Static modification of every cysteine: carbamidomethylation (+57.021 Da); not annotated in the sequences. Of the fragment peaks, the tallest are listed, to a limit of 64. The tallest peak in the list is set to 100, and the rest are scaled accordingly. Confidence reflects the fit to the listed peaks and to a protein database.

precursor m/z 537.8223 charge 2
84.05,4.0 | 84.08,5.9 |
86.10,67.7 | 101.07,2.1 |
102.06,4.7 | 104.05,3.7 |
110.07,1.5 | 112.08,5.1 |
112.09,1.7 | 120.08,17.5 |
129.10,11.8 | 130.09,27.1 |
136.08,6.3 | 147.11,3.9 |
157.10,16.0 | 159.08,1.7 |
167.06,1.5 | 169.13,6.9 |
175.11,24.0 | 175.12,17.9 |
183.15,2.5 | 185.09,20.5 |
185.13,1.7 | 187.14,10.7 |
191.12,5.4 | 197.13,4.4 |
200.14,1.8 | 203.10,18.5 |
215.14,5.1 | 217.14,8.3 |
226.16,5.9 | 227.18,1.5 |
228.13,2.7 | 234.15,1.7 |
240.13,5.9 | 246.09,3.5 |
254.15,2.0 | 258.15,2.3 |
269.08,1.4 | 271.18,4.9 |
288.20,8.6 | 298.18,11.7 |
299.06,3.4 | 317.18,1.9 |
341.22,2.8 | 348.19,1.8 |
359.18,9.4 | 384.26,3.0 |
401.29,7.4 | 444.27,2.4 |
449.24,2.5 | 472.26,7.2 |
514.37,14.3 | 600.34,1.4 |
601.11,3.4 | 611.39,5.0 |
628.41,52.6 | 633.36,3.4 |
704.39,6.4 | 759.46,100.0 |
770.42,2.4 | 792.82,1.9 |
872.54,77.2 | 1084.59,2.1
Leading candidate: TTLMNLLLR, probability 99%
Modifications: none; Monoisotopic mass: 1073.6267 Da; Share of listed intensity explained: 72%; Precursor neutral mass: 1073.630 Da; Residues the ladder does not order: none
Interpreted peaks: 759.46 is y6, 872.54 is y7, 86.10 is immonium L/I, 628.41 is y5, 175.11 is a2, 185.09 is b2-H2O, 203.10 is b2, 175.12 is y1, 514.37 is y4, 298.18 is b3-H2O, 187.14 is internal TL-CO, 359.18 is internal LMN, 288.20 is y2, 401.29 is y3, 472.26 is internal LMNL, 215.14 is internal TL, 611.39 is y5-NH3, 271.18 is y2-NH3, 197.13 is internal TL-H2O, 104.05 is immonium M, 246.09 is internal MN, 384.26 is y3-NH3, 341.22 is internal NLL, 228.13 is internal NL, 200.14 is internal NL-CO, 112.09 is immonium R-NH3, 227.18 is internal LL

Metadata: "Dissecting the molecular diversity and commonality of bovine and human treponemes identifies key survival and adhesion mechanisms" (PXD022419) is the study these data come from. Experimental condition: organism: Treponema phagedenis; material: cell pellet. Protein digestion was performed with trypsin. The data come from Q Exactive.